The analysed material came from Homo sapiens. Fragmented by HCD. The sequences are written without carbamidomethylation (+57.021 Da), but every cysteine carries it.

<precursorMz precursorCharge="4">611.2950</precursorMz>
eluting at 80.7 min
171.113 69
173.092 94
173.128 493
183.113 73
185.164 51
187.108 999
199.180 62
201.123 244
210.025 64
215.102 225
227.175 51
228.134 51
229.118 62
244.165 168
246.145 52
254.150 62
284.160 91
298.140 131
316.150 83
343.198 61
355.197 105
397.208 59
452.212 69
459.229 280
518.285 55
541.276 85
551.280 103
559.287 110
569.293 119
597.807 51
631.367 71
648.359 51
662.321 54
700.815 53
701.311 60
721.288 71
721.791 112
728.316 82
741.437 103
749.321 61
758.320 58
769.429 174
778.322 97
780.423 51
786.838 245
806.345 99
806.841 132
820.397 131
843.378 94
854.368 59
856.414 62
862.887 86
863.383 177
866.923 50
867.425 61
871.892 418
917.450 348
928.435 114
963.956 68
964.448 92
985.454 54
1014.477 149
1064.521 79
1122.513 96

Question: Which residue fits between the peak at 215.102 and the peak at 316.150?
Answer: Delta = 101.048; match: threonine (T) (residue mass 101.048).

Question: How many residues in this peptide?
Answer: Residues: 22.

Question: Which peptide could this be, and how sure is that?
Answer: DVTVTAIGIGDMFHEKHESENL
Est. probability: 0.99

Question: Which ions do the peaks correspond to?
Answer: 171.11 is internal IG; 173.09 is internal TA; 173.13 is internal VT-CO; 183.11 is internal VT-H2O; 187.11 is a2; 201.12 is internal VT; 215.10 is b2; 228.13 is y2-H2O; 229.12 is y2-NH3; 246.15 is y2; 298.14 is b3-H2O; 316.15 is b3; 343.20 is internal TAIG; 397.21 is b4-H2O; 569.29 is b6-H2O; 700.82 is y11^2+; 701.31 is y11^2+ iso1; 728.32 is y6; 749.32 is y12-H2O^2+; 758.32 is y12^2+; 778.32 is y13-NH3^2+; 786.84 is y13^2+; 843.38 is y14^2+; 856.41 is y7; 862.89 is y15-H2O^2+; 863.38 is y15-NH3^2+; 871.89 is y15^2+; 917.45 is b17-H2O^2+; 928.44 is y16^2+; 963.96 is y17^2+; 985.45 is y8; 1014.48 is y18^2+; 1122.51 is y9

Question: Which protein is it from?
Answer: Collagen alpha-2(VI) chain (COL6A2, P12110), residues 751 to 772.

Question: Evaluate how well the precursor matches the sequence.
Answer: The calculated m/z comes out at 611.2956, for an error of -1.0 ppm.

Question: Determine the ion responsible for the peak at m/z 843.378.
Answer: The signal at m/z 843.378 is annotated y14^2+: the last 14 residues (IGDMFHEKHESENL), charge 2+.